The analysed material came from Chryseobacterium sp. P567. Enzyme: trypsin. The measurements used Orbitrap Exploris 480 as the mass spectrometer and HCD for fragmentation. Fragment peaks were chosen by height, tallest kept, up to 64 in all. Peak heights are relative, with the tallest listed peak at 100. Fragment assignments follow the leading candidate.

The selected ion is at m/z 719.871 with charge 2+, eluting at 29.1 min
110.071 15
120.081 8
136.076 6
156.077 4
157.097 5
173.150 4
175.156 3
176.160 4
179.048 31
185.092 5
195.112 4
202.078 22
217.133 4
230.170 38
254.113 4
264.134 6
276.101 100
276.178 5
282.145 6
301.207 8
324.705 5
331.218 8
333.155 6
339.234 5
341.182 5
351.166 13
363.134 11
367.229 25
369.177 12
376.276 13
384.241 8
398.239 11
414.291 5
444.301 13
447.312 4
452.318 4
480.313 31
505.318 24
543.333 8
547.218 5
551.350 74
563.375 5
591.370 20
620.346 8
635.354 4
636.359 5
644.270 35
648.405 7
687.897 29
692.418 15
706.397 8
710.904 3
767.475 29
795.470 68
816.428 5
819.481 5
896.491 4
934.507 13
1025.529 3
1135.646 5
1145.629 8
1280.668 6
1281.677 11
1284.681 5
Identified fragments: {"H immonium": 110.071, "F immonium": 120.081, "internal-PS-28": 157.097, "y1": 179.048, "internal-PS": 185.092, "internal-PP": 195.112, "whole tag": 230.170, "internal-PPS-18": 264.134, "y2": 276.101, "internal-PPS": 282.145, "a1": 339.234, "y3": 363.134, "b1": 367.229, "internal-PPSS": 369.177, "b5^2+": 398.239, "a2": 452.318, "b2": 480.313, "y5": 547.218, "b3": 551.350, "y6": 644.270, "b4": 648.405, "a5": 767.475, "b5": 795.470, "b9-18": 1145.629}
Possible identities:
#1 (+229.16)-HLAPFPPSSPC(+57.02), 99%
Chemical formula: C63[13C]4H100N15[15N]O17S
Explained intensity: 62%
Backbone bonds with an ion: 9 of 10
Measured neutral mass: 1437.727 Da
Termini: one end was not made by the enzyme
Order taken from the database: P7-S8